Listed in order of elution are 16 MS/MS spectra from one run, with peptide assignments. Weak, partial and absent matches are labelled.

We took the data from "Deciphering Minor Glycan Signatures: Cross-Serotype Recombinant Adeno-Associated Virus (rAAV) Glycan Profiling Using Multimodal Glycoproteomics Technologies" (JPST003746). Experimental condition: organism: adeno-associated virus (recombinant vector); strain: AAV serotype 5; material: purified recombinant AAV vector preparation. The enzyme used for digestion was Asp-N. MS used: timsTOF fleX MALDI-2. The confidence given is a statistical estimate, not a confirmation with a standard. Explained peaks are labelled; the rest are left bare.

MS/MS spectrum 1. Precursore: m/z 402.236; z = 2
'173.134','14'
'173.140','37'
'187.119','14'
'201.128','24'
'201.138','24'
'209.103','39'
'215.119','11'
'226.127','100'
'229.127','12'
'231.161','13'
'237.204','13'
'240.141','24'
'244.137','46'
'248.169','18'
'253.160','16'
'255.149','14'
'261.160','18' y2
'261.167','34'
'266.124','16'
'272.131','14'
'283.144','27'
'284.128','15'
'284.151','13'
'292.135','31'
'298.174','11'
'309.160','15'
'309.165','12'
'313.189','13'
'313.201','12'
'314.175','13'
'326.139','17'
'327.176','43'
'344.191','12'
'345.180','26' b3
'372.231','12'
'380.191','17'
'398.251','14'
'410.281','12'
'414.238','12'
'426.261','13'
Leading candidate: DKTVVNK
Probability: 70%
Other candidates: none in contention
Neutral mass: 802.457 Da

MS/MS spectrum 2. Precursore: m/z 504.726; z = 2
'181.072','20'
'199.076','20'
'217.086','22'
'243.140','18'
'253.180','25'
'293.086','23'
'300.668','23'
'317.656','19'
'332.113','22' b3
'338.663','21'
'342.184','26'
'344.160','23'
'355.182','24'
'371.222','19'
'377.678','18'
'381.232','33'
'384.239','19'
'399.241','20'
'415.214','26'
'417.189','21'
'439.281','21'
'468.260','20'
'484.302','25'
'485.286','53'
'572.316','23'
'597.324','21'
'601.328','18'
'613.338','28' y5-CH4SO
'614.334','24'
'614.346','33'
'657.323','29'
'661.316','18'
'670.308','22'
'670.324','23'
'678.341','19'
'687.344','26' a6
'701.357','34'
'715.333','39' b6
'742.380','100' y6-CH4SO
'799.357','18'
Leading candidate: DSELRNM[Oxidation]Q
Probability: 85%
Other candidates: none in contention
Modified residues: oxidation on M7
Elemental formula: C38H65N13O17S
Bond coverage: 2 of 7
Neutral mass: 1007.437 Da
Residues the ladder does not order: D1-E3, L4-N6, M7-Q8

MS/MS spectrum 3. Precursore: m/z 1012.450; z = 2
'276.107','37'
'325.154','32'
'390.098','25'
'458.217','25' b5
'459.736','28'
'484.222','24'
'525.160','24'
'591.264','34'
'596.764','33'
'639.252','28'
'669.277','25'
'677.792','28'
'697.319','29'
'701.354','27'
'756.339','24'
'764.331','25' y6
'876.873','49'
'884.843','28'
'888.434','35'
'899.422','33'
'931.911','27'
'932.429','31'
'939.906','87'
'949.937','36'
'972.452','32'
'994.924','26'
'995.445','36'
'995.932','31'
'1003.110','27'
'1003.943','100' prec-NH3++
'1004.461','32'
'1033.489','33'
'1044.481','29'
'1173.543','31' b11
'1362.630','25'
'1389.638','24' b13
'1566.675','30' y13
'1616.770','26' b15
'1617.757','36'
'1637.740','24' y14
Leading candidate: DGLTAERTSQNSELNNM[Oxidation]Q
Probability: 90%
Other candidates: none in contention
Modified residues: oxidation on M17
Elemental formula: C78H130N26O35S
Bond coverage: 6 of 17
Neutral mass: 2022.885 Da
Residues the ladder does not order: D1-T4, E6-N11, L14-N15, N16-Q18

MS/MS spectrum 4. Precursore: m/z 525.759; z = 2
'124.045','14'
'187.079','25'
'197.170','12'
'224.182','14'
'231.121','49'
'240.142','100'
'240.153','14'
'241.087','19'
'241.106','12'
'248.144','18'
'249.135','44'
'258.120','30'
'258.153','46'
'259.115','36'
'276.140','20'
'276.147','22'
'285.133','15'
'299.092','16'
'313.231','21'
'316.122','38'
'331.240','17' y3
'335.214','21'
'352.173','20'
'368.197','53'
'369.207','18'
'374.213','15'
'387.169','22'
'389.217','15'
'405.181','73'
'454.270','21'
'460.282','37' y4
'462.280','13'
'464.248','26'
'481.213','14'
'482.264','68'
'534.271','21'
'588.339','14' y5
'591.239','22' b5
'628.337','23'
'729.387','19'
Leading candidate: DAEFQEKLA
Probability: 90%
Other candidates: none in contention
Modified residues: none
Elemental formula: C46H71N11O17
Bond coverage: 3 of 8
Neutral mass: 1049.503 Da
Residues the ladder does not order: D1-F4, K7-A9

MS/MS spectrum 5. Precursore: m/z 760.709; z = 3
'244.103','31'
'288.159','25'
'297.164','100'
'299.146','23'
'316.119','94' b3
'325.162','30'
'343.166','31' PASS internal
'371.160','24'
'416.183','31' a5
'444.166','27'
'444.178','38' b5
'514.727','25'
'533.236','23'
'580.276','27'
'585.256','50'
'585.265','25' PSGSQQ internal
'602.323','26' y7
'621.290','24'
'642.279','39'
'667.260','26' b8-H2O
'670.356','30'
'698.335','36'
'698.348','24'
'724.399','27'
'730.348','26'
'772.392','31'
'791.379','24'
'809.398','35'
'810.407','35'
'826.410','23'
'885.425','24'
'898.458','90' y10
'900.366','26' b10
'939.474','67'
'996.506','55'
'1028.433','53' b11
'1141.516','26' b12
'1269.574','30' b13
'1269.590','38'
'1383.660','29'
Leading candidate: DAEAGPSGSQQLQIPAQPASSLGA
Probability: 90%
Other candidates: none in contention
Modified residues: none
Elemental formula: C95H154N28O37
Bond coverage: 8 of 23
Neutral mass: 2279.105 Da
Residues the ladder does not order: D1-E3, A4-G5, P6-Q10, P15-Q17, P18-A24

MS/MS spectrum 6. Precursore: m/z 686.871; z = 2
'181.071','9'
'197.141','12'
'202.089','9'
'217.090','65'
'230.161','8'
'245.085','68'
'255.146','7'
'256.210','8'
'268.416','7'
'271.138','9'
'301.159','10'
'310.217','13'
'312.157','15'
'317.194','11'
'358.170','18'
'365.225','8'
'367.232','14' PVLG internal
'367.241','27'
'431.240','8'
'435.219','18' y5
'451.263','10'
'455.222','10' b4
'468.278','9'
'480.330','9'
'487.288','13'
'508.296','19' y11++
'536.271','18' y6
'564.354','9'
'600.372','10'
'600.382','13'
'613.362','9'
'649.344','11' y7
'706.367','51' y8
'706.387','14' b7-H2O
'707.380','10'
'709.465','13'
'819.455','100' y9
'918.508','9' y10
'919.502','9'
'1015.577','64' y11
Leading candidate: DELPVLGLTKSGGS
Probability: 99%
Other candidates: none in contention
Modified residues: none
Elemental formula: C59H101N15O22
Bond coverage: 7 of 13
Neutral mass: 1371.727 Da
Residues the ladder does not order: D1-L3, K10-S14

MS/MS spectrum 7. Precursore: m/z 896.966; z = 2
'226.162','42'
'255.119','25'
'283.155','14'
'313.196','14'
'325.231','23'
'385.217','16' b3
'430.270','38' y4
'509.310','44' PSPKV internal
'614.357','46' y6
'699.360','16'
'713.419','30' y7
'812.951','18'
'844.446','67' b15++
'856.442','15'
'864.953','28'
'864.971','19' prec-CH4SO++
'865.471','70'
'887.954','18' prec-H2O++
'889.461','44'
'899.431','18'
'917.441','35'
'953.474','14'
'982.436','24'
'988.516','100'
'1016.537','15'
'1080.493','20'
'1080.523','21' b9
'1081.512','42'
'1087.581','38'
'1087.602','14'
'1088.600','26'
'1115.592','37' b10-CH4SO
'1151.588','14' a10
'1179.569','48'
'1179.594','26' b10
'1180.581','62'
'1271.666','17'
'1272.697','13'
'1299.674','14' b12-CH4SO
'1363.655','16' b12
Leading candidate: DRIM[Oxidation]NTFSVVPSPKVS
Probability: 90%
Other candidates: none in contention
Modified residues: oxidation on M4
Elemental formula: C78H129N21O25S
Bond coverage: 5 of 15
Neutral mass: 1791.917 Da
Residues the ladder does not order: D1-I3, M4-V9, P11-S12, P13-V15

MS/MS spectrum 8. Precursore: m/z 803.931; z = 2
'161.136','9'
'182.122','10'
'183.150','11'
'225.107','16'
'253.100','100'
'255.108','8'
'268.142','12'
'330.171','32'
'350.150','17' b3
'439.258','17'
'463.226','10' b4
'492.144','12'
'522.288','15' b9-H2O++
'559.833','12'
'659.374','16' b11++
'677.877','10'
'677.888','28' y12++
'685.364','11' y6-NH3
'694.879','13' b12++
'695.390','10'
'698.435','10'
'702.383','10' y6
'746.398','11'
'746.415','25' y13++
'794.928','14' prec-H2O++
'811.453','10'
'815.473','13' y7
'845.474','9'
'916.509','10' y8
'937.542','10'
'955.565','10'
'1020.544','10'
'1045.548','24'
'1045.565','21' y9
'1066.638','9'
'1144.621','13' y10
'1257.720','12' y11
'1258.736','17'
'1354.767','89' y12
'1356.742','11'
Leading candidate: DHPIVETLRQKAEA
Probability: 99%
Other candidates: none in contention
Modified residues: none
Elemental formula: C69H115N21O23
Bond coverage: 10 of 13
Neutral mass: 1605.847 Da
Residues the ladder does not order: R9-K11, E13-A14

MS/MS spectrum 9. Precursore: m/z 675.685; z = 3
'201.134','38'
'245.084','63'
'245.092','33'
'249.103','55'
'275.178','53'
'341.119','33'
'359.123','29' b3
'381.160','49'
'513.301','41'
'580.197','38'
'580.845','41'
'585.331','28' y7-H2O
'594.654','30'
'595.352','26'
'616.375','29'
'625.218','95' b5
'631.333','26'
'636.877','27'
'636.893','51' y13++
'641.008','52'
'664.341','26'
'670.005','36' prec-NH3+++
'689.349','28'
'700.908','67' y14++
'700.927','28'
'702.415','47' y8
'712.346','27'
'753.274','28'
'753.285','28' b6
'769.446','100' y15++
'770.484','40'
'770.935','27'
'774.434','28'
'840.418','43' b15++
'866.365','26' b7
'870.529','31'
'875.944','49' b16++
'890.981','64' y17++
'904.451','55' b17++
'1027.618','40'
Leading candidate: DENEHQLSLRTVSLGAGAK
Probability: 99%
Other candidates: none in contention
Modified residues: none
Elemental formula: C84H141N27O31
Bond coverage: 10 of 18
Neutral mass: 2024.033 Da
Residues the ladder does not order: D1-E2, S8-T11, V12-G15, A18-K19

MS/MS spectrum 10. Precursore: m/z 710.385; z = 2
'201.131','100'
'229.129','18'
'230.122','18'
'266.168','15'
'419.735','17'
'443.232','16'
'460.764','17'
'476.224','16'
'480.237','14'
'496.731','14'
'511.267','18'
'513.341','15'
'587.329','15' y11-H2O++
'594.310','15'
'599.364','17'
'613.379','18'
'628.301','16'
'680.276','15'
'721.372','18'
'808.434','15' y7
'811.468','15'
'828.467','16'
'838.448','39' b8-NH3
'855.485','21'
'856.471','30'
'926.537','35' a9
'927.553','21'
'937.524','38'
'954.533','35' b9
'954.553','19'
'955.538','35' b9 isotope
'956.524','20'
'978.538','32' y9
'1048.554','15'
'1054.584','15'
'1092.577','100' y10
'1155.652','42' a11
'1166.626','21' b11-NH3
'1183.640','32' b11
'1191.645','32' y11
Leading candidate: DIVNGLRSVQTFA
Probability: 99%
Other candidates: none in contention
Modified residues: none
Elemental formula: C62H102N18O20
Bond coverage: 6 of 12
Neutral mass: 1418.755 Da
Residues the ladder does not order: D1-I2, G5-L6, R7-V9, Q10-T11, F12-A13

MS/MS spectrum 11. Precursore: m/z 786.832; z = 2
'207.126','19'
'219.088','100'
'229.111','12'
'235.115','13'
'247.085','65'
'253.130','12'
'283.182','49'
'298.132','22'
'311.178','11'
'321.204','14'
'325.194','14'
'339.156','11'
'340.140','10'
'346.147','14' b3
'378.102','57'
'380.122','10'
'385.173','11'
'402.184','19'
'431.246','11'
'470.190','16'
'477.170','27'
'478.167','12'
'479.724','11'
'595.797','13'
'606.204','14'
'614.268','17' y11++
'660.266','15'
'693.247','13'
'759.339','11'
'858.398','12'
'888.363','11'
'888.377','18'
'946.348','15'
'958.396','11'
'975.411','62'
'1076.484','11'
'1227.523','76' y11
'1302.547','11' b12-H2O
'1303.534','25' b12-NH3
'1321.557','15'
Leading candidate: DMVPGKPMC[+45.9877]VESFS
Probability: 60%
Other candidates: none in contention
Neutral mass: 1571.649 Da

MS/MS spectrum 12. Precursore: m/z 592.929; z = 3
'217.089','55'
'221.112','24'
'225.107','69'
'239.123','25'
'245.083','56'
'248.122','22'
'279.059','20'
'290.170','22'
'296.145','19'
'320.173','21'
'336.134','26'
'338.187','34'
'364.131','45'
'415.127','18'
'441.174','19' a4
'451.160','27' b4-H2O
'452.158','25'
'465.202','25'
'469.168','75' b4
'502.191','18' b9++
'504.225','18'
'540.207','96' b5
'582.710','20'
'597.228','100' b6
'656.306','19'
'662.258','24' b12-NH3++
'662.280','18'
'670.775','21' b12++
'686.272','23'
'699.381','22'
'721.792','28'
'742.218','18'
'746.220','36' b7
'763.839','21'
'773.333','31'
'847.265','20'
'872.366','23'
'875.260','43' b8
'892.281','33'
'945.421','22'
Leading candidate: DESHAGC[+45.9877]EKSLHTLFG
Probability: 90%
Other candidates: none in contention
Neutral mass: 1775.765 Da

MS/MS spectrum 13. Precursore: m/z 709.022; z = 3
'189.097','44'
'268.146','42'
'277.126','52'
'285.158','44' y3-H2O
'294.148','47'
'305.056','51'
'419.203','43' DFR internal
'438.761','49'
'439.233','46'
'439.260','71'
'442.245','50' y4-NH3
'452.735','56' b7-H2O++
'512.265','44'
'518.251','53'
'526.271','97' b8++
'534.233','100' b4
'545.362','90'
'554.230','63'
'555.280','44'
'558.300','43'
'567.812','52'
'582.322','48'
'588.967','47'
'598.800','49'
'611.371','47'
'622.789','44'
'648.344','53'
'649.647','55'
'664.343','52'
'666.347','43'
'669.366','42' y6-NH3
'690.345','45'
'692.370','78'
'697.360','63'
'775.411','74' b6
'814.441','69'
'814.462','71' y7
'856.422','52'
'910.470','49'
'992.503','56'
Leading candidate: DDFRIKFEMEQNLRQGV
Probability: 90%
Other candidates: none in contention
Modified residues: none
Elemental formula: C92H145N27O29S
Bond coverage: 4 of 16
Neutral mass: 2124.044 Da
Residues the ladder does not order: D1-R4, I5-K6, F7-E8, M9-E10, Q11-V17

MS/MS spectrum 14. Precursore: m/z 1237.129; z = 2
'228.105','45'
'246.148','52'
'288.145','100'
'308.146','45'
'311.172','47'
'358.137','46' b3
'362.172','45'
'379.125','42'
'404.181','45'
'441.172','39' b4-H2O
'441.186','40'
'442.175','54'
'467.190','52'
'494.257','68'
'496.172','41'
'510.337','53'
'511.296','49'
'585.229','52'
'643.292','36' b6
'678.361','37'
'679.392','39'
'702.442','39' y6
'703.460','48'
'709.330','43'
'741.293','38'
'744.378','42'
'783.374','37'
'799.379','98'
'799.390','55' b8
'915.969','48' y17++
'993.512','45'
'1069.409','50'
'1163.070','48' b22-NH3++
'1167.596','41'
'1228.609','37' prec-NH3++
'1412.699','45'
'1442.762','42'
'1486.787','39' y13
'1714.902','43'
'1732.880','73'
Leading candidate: DQNTAIVGSTTGSNYYVRILSTI
Probability: 60%
Other candidates: none in contention
Neutral mass: 2472.243 Da

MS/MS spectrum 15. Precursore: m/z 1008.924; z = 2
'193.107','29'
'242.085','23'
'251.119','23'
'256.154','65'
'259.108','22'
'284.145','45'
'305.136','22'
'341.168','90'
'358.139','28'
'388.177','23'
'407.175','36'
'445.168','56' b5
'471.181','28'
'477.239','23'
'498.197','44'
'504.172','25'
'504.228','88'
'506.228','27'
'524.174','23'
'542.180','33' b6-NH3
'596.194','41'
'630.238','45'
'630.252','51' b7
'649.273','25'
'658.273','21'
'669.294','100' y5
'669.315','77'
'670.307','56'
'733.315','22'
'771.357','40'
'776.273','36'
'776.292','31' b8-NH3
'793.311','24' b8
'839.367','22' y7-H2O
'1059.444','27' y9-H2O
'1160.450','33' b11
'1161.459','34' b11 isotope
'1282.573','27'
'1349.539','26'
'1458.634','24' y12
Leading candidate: DGSNANAYFGYSTPWGYF
Probability: 90%
Other candidates: none in contention
Modified residues: none
Elemental formula: C95H117N21O29
Bond coverage: 6 of 17
Neutral mass: 2015.833 Da
Residues the ladder does not order: D1-A5, F9-Y11, S12-T13, P14-F18

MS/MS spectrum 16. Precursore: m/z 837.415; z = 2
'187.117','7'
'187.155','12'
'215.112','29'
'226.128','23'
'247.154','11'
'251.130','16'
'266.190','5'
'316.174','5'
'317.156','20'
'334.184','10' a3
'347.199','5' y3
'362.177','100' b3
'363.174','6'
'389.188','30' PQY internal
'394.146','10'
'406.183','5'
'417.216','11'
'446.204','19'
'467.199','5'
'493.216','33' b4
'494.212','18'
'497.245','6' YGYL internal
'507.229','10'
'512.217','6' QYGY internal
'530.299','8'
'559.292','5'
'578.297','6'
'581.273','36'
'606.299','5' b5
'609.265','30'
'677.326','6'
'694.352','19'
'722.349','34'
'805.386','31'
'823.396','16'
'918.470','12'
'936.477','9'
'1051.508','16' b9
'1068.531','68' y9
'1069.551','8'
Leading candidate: DVFMIPQYGYLTLN
Probability: 90%
Other candidates: none in contention
Modified residues: none
Elemental formula: C79H116N16O22S
Bond coverage: 5 of 13
Neutral mass: 1672.815 Da
Residues the ladder does not order: D1-F3, P6-G9, Y10-L11, T12-N14